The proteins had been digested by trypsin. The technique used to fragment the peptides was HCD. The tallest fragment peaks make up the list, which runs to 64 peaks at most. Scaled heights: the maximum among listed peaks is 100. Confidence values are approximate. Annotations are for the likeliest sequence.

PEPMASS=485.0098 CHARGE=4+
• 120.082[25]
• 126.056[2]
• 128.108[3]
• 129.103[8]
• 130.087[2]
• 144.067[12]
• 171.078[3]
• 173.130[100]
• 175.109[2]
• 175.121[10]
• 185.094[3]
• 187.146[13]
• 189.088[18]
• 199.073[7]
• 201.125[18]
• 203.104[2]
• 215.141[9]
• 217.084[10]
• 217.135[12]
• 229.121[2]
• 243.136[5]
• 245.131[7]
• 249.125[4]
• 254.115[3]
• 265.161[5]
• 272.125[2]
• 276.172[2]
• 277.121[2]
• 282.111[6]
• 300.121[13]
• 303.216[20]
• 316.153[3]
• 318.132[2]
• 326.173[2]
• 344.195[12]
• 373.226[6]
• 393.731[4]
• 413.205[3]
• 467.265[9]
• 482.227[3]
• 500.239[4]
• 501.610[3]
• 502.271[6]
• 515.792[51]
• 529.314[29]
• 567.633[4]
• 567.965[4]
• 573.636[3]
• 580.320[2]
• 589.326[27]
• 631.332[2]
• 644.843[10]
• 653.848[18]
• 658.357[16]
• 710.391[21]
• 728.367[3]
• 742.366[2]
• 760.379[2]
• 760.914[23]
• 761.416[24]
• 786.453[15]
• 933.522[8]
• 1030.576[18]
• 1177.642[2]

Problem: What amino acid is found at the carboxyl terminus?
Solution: Arginine, symbol R.

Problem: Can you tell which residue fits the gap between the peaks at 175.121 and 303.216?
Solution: Difference 128.095, in line with lysine (K) (residue mass 128.095).

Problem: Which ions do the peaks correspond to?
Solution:
* 173.130 = a2
* 515.792 = y8 2+
* 529.314 = y4
* 589.326 = y9 2+
* 120.082 = immonium F
* 761.416 = y12 2+ M+1
* 760.914 = y12 2+
* 710.391 = y11 2+
* 303.216 = y2
* 653.848 = y10 2+
* 1030.576 = y8
* 189.088 = internal-DT-CO
* 201.125 = b2
* 658.357 = y5
* 786.453 = y6
* 300.121 = internal-DTT-H2O
* 187.146 = internal-TL-CO
* 344.195 = y8 3+
* 217.135 = internal-FP-CO
* 217.084 = internal-DT
* 644.843 = y10-H2O 2+
* 175.121 = y1
* 215.141 = internal-TL
* 467.265 = y7 2+
* 933.522 = y7
* 245.131 = internal-FP
* 199.073 = internal-DT-H2O
* 502.271 = internal-PFKE
* 373.226 = internal-PFK
* 243.136 = internal-LQ(deam)
* 265.161 = y4 2+
* 249.125 = internal-Q(deam)F-CO
* 500.239 = b5-H2O
* 393.731 = y6 2+
* 316.153 = b3
* 728.367 = internal-PFKEPE
* 185.094 = internal-TT-H2O
* 277.121 = internal-Q(deam)F
* 318.132 = internal-DTT
* 760.379 = b7
* 1177.642 = y9
* 631.332 = b6
* 580.320 = y9-H2O 2+
* 203.104 = internal-TT
* 229.121 = internal-LD
* 175.109 = internal-TT-CO
* 276.172 = internal-FK
* 742.366 = b7-H2O

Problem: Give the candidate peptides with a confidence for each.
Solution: SLDTTLQ(deam)FPFKEPEKR - 99%

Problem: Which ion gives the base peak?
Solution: That's a2 at m/z 173.130, in other words the first 2 residues (SL), charge 1+, minus CO.